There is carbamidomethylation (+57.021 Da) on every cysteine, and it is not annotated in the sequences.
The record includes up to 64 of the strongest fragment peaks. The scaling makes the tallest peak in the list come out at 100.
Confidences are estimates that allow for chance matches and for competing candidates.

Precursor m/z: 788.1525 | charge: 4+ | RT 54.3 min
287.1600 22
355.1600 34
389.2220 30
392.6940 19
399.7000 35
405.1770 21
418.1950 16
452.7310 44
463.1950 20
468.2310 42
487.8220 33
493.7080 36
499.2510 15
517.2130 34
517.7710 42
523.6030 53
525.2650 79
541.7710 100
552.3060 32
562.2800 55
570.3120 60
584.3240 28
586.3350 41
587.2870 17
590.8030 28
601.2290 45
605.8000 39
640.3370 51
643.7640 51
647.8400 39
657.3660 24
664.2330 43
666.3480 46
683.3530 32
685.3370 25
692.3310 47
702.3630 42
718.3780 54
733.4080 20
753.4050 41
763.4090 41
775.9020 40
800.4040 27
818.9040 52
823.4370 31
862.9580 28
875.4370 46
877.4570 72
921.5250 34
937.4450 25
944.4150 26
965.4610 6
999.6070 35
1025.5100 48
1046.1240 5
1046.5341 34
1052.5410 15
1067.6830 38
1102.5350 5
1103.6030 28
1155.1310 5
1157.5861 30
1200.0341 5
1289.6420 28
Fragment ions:
mz,ion
562.2800,y5+
877.4570,y8+ +LAM
1102.5350,y11+ +GPA
800.4040,y16++
823.4370,b8+
590.8030,b11++ +EVE
718.3780,b14++ +AAI
775.9020,b15++ +D
875.4370,b17++ +QA
468.2310,b9-NH3++
517.7710,b10-NH3++
Putative IDs:
1. IAGRPEQAEVEAAIDQAIANGPALAMVNSDK [90%]
Formula: C133H221N39O47S; Explained intensity: 20%; Neutral mass: 3148.581 Da; Stretches of unproven order: I1-A8, E9-E11, A12-I14, Q16-A17, I18-N20, G21-A23, L24-M26, V27-K31

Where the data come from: Species sampled: Flavobacterium johnsoniae. The sample was digested using trypsin. Instrument for these spectra: timsTOF Pro.